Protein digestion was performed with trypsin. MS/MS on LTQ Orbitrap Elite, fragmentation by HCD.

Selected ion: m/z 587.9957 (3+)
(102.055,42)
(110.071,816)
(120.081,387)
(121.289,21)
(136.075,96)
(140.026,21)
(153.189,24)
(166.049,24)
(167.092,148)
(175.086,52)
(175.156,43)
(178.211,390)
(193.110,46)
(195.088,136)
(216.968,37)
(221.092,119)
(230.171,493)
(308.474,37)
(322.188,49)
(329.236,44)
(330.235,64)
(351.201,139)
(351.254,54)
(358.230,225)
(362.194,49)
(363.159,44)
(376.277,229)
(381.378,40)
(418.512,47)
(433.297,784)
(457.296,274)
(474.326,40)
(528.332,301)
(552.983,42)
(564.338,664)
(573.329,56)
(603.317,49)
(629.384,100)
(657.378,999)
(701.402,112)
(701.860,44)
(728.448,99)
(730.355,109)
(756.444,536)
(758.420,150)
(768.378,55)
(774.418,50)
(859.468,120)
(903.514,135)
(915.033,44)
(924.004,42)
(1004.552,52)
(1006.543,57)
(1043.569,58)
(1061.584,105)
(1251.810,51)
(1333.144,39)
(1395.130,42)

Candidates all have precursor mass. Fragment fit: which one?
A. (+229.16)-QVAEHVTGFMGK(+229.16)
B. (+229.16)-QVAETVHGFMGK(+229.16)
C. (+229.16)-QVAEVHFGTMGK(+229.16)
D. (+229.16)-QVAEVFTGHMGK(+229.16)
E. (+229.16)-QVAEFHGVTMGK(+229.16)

D = (+229.16)-QVAEVFTGHMGK(+229.16). Matching the b and y ions to the spectrum gives 7 for A, 9 for B, 9 for C, 16 for D and 7 for E.

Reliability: confident
Marked peaks: 376.277 is y1 +K(+229.16), 433.297 is y2 +G, 564.338 is y3 +M, 701.402 is y4 +H, 351.201 is y4^2, 758.420 is y5 +G, 859.468 is y6 +T, 1006.543 is y7 +F, 358.230 is b1 +(+229.16)-Q, 457.296 is b2 +V, 528.332 is b3 +A, 657.378 is b4 +E, 756.444 is b5 +V, 903.514 is b6 +F, 1004.552 is b7 +T, 1061.584 is b8 +G, 1043.569 is b8-18, 330.235 is a1, 629.384 is a4, 728.448 is a5, 167.092 is internal-GH-28, 195.088 is internal-GH, 102.055 is E immonium, 110.071 is H immonium, 120.081 is F immonium, 230.171 is cleaved tag